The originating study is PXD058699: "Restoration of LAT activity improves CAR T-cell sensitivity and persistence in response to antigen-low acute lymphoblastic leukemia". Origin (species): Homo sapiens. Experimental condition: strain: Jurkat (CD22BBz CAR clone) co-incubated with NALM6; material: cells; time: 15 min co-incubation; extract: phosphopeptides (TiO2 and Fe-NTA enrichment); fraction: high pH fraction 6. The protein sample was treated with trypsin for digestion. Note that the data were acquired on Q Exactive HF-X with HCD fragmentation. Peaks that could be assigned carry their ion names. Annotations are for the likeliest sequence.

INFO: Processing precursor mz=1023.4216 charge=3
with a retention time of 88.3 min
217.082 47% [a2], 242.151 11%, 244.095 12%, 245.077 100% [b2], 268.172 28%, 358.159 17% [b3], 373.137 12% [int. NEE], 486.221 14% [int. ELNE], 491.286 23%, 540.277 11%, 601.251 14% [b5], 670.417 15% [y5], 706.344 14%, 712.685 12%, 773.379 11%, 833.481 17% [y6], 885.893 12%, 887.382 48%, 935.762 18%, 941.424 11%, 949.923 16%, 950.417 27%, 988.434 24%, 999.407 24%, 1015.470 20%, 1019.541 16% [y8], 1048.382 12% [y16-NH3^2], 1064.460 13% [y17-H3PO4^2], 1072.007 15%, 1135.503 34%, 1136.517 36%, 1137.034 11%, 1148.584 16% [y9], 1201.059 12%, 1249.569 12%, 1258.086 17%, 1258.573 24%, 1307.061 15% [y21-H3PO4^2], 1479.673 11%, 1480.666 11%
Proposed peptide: DELNEELIQEES[Phospho]S[Phospho]EDEGEYEEVR[Label:13C(6)]K[Label:2H(4)]
Est. probability: 90%
Chemical formula: C113[13C]6H182[2H]4N30O60P2
Calculated monoisotopic mass: 3067.2353 Da
Error: +2.5 ppm
Bond coverage: 7 of 23
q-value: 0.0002
Protein: Ribosome quality control complex subunit NEMF (NEMF, O60524)
Location: 736-759
Species: Homo sapiens
Neutral mass: 3067.243 Da
Order not shown by the fragments: D1-E2, N4-E5, E6-D15, G17-E18, E20-K24